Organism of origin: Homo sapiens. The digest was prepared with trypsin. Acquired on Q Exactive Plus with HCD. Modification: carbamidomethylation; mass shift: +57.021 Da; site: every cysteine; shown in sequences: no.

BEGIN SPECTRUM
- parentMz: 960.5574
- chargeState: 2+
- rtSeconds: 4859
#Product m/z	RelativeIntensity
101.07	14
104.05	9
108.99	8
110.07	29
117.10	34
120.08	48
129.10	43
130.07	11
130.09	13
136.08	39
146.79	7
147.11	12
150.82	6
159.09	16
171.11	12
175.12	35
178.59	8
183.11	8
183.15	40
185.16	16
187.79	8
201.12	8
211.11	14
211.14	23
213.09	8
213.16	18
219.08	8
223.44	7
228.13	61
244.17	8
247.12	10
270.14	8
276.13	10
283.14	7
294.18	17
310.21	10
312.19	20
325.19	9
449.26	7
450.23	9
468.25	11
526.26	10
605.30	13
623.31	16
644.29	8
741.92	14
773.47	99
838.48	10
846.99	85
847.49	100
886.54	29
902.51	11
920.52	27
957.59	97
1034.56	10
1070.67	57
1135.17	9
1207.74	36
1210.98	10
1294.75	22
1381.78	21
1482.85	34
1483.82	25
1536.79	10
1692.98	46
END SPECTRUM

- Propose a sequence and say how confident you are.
  #1 VQPITSSHLALPFQIIR (very strong)

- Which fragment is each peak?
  [(847.49, "y15++ M+1"), (773.47, "y6"), (957.59, "y8"), (846.99, "y15++"), (228.13, "b2"), (1070.67, "y9"), (120.08, "F immonium"), (1692.98, "y15"), (183.15, "int(PI-CO)"), (1207.74, "y10"), (175.12, "y1"), (1482.85, "y13"), (110.07, "H immonium"), (886.54, "y7"), (211.14, "int(PI)"), (1294.75, "y11"), (1381.78, "y12"), (312.19, "int(PIT)"), (294.18, "int(PIT-H2O)"), (623.31, "int(PITSSH)"), (741.92, "y13++"), (101.07, "Q immonium"), (211.11, "b2-NH3"), (902.51, "y16-NH3++"), (838.48, "y15-NH3++"), (1034.56, "b10"), (276.13, "int(FQ)"), (325.19, "b3")]

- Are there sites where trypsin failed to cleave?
  No site was missed.